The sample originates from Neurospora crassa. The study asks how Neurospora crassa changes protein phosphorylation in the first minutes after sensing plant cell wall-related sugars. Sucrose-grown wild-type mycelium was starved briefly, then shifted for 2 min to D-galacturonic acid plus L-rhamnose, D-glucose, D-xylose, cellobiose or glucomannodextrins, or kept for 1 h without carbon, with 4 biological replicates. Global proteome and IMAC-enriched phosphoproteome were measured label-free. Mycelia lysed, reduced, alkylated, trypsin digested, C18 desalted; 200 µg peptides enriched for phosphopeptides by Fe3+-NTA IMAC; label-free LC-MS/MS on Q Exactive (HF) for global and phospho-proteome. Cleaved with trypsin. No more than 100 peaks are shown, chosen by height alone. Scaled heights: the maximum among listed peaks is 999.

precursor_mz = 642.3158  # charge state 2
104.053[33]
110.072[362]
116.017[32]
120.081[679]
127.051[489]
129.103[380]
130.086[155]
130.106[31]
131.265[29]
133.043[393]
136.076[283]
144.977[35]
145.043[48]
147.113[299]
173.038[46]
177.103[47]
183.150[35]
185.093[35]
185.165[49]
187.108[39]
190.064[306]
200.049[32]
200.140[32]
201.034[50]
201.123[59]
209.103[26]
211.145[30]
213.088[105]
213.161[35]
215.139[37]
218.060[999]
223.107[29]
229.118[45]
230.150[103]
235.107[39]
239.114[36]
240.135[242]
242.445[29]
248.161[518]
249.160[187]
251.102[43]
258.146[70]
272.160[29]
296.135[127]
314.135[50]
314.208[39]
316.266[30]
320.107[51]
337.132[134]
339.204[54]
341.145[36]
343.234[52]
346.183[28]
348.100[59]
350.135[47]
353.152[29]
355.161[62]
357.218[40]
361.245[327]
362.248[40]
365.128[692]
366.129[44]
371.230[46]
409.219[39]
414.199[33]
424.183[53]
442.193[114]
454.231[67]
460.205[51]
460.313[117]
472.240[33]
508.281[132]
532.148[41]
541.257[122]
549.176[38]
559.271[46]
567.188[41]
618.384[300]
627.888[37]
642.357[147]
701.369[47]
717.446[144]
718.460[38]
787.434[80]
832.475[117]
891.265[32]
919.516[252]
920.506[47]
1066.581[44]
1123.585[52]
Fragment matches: 218.060: b2, 365.128: b3, 120.081: imm(F), 248.161: y2, 133.043: a1, 129.103: y1-H2O, 361.245: y3, 190.064: a2, 618.384: y6, 147.113: y1, 919.516: y9, 240.135: VGT-H2O internal, 130.086: y1-NH3, 717.446: y7, 337.132: a3, 460.313: y4, 832.475: y8, 230.150: y2-H2O, 258.146: VGT internal, 201.123: TV internal, 343.234: y3-H2O, 185.165: VI-CO internal, 350.135: FSD internal, 371.230: GTVI internal, 366.129: b3 M+1, 1066.581: y10, 567.188: b5, 362.248: y3 M+1, 314.208: TVI internal, 235.107: FS internal, 549.176: b5-H2O, 215.139: IT internal, 213.161: VI internal, 200.049: b2-H2O, 130.106: y1-H2O M+1
Best candidate: C[Carbamidomethyl]GFSDVGTVITK - high
Molecular formula: C55H90N14O19S; Monoisotopic mass: 1282.6227 Da; Precursor mass error: -4.4 ppm; Taxon: Neurospora crassa; Neutral mass: 1282.617 Da; Order not shown by the fragments: C1-G2, G7-T8